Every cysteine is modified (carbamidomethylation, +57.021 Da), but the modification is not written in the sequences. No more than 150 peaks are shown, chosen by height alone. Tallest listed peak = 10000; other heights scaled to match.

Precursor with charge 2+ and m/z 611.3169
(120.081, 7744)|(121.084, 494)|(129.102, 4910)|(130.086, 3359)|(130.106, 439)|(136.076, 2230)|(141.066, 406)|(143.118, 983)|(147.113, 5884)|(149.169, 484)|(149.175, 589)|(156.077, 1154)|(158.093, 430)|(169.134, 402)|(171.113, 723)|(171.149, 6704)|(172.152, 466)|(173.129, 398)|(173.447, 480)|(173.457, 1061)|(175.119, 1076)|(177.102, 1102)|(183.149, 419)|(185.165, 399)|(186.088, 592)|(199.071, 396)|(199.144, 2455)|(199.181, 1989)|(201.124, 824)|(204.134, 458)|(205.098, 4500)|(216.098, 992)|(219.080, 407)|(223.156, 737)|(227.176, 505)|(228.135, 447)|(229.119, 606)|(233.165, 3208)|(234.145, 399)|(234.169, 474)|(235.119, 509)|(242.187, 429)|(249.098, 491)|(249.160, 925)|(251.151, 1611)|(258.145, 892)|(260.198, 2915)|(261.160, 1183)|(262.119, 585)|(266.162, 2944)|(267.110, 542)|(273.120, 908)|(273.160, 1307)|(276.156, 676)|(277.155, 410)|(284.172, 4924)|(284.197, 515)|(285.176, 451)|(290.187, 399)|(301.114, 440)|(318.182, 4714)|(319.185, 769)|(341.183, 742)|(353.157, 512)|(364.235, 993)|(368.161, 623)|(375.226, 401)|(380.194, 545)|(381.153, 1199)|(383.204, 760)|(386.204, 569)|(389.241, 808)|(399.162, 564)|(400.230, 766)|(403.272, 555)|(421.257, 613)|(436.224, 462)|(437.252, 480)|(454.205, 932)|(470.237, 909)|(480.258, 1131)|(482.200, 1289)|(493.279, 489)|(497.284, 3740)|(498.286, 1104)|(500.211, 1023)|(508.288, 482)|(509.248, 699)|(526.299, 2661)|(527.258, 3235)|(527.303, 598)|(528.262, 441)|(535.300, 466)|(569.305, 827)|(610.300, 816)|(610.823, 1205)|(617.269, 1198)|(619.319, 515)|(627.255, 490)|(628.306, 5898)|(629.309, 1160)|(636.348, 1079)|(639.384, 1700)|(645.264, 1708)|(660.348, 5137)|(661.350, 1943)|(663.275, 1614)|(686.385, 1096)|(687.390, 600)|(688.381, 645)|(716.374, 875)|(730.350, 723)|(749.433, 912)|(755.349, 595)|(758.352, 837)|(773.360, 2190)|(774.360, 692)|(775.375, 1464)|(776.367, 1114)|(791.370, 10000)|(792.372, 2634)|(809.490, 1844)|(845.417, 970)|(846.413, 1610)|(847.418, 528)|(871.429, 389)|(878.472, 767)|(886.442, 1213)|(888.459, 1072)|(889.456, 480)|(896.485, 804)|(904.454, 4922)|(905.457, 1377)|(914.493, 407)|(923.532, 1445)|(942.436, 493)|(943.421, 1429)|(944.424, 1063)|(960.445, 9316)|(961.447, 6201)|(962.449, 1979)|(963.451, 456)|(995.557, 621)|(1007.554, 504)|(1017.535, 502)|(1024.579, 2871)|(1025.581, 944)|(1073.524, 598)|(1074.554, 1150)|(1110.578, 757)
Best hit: FGIIYTGGEHK (0.99)
Theoretical neutral mass: 1220.6190 Da | Bond coverage: 9 of 10 | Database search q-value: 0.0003 | Source protein: Outer membrane autotransporter barrel domain protein (HMPREF0397_1639, D5REK4) | Residues: 3179-3189 | Residues the ladder does not order: G8-E9
Interpreted peaks: 791.370 -> y7; 120.081 -> immonium F; 628.306 -> y6; 147.113 -> y1; 284.172 -> y2; 904.454 -> y8; 129.102 -> y1-18; 318.182 -> b3; 205.098 -> b2; 130.086 -> y1-17; 527.258 -> y5; 266.162 -> y2-18; 792.372 -> y7 M+1; 136.076 -> immonium Y; 773.360 -> y7-18; 905.457 -> y8 M+1; 886.442 -> y8-18; 381.153 -> GGEH internal; 629.309 -> y6 M+1; 1074.554 -> y10; 177.102 -> a2; 216.098 -> TGG internal; 470.237 -> y4; 319.185 -> b3 M+1; 509.248 -> y5-18; 774.360 -> y7-18 M+1; 284.197 -> GII internal; 1017.535 -> y9; 121.084 -> immonium F M+1; 285.176 -> y2 M+1; 528.262 -> y5 M+1; 130.106 -> y1-18 M+1; 290.187 -> a3
Likely co-fragmented peptide: RPEVSFEDIK/2 at m/z 610.32, with 260.198 -> y2; 375.226 -> y3; 383.204 -> b3; 569.305 -> b5; 716.374 -> b6; 845.417 -> b7; 960.445 -> b8; 1073.524 -> b9

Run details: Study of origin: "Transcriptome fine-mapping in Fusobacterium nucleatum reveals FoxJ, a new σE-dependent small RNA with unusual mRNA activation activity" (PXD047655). The sample under study is from Fusobacterium nucleatum subsp. nucleatum ATCC 23726. Sample details: strain: ATCC 23726; material: cells; genome: NZ_CP028109.1. Enzyme used for proteolysis: trypsin. Fragmentation was carried out by HCD, with Orbitrap Fusion as the instrument.